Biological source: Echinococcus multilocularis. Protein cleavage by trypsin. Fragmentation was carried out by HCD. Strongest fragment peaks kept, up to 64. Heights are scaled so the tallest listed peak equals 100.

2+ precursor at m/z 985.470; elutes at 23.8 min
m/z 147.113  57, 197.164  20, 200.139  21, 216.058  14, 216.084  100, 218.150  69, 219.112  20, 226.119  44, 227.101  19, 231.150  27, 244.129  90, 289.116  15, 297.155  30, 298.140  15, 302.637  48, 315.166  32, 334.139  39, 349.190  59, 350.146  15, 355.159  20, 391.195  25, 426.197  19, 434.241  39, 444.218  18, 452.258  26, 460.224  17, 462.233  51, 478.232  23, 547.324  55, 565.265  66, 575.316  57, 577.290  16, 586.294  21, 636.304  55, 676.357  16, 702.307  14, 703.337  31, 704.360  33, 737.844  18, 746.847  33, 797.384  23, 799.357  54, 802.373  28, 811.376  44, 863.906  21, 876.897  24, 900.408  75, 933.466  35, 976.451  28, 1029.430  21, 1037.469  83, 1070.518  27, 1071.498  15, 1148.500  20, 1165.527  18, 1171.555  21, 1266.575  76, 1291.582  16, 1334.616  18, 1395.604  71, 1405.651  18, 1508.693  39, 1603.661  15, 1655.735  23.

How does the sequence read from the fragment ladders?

The neutral mass of the precursor (m/z 985.470, 2+) is 1968.925 Da.

From the C-terminus, the y series, with water plus one proton (19.018) as its origin:
y1 147.113: +128.095 = K
y2 218.150: +71.037 = A
y3 349.190: +131.040 = M
y4 478.232: +129.042 = E
y5 565.265: +87.033 = S
y6 636.304: +71.039 = A
y7 799.357: +163.053 = Y
y8 900.408: +101.051 = T
y9 1037.469: +137.061 = H
y10 1165.527: +128.058 = Q
y11 1266.575: +101.048 = T
y12 1395.604: +129.029 = E
y13 1508.693: +113.089 = L/I
How far from the last y ion to MH+? 461.24 = residues left unassigned

Starting from a proton (1.007), the b series reads from the N-terminus:
b2 244.129: +243.122 = a gap that fits D + K, or R + S (order open)
b3 315.166: +71.037 = A
b4 462.233: +147.067 = F
b5 575.316: +113.083 = L/I
b6 704.360: +129.044 = E
b8 933.466: +229.106 = a gap that fits Q + T (order open)
b9 1070.518: +137.052 = H
b10 1171.555: +101.037 = T
b11 1334.616: +163.061 = Y
b12 1405.651: +71.035 = A

From these steps alone: {243.122}AFLETQHTYASEMAK. Each L may be isoleucine.

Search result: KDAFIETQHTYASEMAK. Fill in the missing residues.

KD weighs 243.122, for the gap of 243.122.
Whole peptide: calculated 1968.925 Da, measured 1968.925.

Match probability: 0.99
Peaks accounted for: 147.11 y1, 218.15 y2, 349.19 y3, 478.23 y4, 565.27 y5, 636.30 y6, 799.36 y7, 900.41 y8, 1037.47 y9, 1165.53 y10, 1266.58 y11, 1395.60 y12, 1508.69 y13, 863.91 y15²⁺, 244.13 b2, 315.17 b3, 462.23 b4, 575.32 b5, 704.36 b6, 933.47 b8, 1070.52 b9, 1171.56 b10, 586.29 b10²⁺, 1334.62 b11, 1405.65 b12, 703.34 b12²⁺, 746.85 b13²⁺, 811.38 b14²⁺, 876.90 b15²⁺, 200.14 y2-H2O, 460.22 y4-H2O, 1148.50 y10-NH3, 226.12 b2-H2O, 227.10 b2-NH3, 297.16 b3-H2O, 298.14 b3-NH3, 444.22 b4-H2O, 577.29 b10-H2O²⁺, 737.84 b13-H2O²⁺, 802.37 b14-H2O²⁺, 434.24 a4, 547.32 a5, 976.45 precursor-H2O²⁺, 219.11 internal AF, 334.14 internal DAF